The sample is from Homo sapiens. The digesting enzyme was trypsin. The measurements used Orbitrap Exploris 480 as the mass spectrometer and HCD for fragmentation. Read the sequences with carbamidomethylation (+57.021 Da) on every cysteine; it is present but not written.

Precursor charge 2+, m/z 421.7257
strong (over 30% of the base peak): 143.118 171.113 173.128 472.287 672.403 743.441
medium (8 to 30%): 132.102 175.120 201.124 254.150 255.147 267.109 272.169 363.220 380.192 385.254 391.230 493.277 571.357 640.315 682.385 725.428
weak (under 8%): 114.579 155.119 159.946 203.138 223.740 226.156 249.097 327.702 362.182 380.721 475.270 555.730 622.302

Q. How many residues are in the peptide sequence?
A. It contains 7 residues.

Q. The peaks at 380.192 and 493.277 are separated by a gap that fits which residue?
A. Gap: 113.085 | Match: leucine or isoleucine (L/I) | Residue mass: 113.084

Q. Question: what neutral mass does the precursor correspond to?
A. Neutral mass = 2 × (m/z − 1.00728) = 841.437 Da.

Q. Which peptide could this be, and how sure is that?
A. EHLLM(ox)AL
Confidence: 0.99

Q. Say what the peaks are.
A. [(132.102, "y1"), (203.138, "y2"), (249.097, "b2-H2O"), (267.109, "b2"), (362.182, "b3-H2O"), (380.192, "b3"), (475.270, "b4-H2O"), (493.277, "b4"), (622.302, "b5-H2O"), (640.315, "b5")]

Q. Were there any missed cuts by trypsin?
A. No missed cleavages.

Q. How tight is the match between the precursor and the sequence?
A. By calculation the m/z is 421.7257, which means an error of +0.1 ppm.

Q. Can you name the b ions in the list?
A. b2, b3, b4 and b5.

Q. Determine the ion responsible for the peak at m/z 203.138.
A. It is y2 at m/z 203.138: the last 2 residues (AL), charge 1+.